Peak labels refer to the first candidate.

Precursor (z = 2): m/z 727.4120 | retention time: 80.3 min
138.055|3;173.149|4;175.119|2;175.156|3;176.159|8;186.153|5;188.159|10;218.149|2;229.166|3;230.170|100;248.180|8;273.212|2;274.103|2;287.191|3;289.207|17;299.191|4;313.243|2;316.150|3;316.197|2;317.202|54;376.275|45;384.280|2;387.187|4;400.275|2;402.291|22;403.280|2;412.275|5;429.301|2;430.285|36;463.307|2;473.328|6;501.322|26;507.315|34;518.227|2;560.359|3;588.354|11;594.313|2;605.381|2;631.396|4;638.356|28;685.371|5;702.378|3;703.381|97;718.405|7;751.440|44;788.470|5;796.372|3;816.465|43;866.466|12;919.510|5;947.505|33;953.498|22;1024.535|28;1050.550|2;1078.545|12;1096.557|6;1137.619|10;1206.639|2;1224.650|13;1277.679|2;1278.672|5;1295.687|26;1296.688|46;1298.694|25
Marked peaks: 376.275 y1 | 507.315 y2 | 638.356 y3 | 751.440 y4 | 866.466 y5 | 953.498 y6 | 1024.535 y7 | 1137.619 y8 | 317.202 b1 | 430.285 b2 | 501.322 b3 | 588.354 b4 | 703.381 b5 | 816.465 b6 | 947.505 b7 | 1078.545 b8 | 412.275 b2-H2O | 685.371 b5-H2O | 289.207 a1 | 402.291 a2 | 473.328 a3 | 560.359 a4 | 788.470 a6 | 919.510 a7 | 1050.550 a8 | 718.405 prec-H2O²⁺ | 274.103 int. ASD | 316.150 int. SDL | 387.187 int. IASD | 230.170 intact tag
Candidates, best first: {"[TMT6plex]-SIASDLMMK[TMT6plex]": 0.99}
Mods: a TMT 6/10/11-plex tag on the N-terminus and a TMT 6/10/11-plex tag on K9
Calculated monoisotopic mass: 1452.8086 Da
Error: +0.6 ppm
Explained intensity: 77%
Precursor neutral mass: 1452.809 Da
Stretches of unproven order: none

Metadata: The sample under study is from Drosophila melanogaster. Sample details: run type: fraction series; strain: w1118; material: thorax (skeletal muscle), male; mixed conditions: age 1 week and 8 weeks; fraction: 1. Digest: trypsin. MS instrument: Orbitrap Fusion | fragmentation: HCD.